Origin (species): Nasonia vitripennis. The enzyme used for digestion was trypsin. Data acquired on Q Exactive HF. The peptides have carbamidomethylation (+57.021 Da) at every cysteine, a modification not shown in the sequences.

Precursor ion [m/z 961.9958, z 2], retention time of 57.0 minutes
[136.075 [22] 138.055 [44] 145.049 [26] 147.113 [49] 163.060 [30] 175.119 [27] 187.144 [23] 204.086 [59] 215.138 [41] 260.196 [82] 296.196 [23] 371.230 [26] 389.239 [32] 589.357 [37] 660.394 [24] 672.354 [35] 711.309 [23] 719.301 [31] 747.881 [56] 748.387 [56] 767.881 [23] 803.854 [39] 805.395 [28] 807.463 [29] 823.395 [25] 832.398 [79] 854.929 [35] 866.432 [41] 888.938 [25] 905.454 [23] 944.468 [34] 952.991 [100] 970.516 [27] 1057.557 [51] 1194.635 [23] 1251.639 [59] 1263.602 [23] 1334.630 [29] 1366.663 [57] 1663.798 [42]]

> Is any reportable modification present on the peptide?
Negative.

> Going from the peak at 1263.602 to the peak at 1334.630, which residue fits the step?
They sit 71.028 apart, and that matches alanine (A) (residue mass 71.037).

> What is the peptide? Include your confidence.
1. LTVDKDGHSYFASLEIK (prob. 0.99)

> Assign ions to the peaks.
952.99 [parent-H2O²⁺]; 260.20 [y2]; 832.40 [b15²⁺]; 1251.64 [y11]; 1366.66 [y12]; 748.39 [y13²⁺ M+1]; 747.88 [y13²⁺]; 1057.56 [y9]; 147.11 [y1]; 1663.80 [b15]; 215.14 [b2]; 866.43 [b8]; 589.36 [y5]; 854.93 [y15²⁺]; 672.35 [b6]; 389.24 [y3]; 1334.63 [b12]; 807.46 [y7]; 805.40 [y14²⁺]; 970.52 [y8]; 371.23 [y3-H2O]; 888.94 [b16²⁺]; 823.40 [b15-H2O²⁺]; 660.39 [y6]; 187.14 [a2]; 296.20 [b3-H2O]; 905.45 [y16²⁺]; 1263.60 [b11]; 767.88 [b14²⁺]; 136.08 [imm(Y)]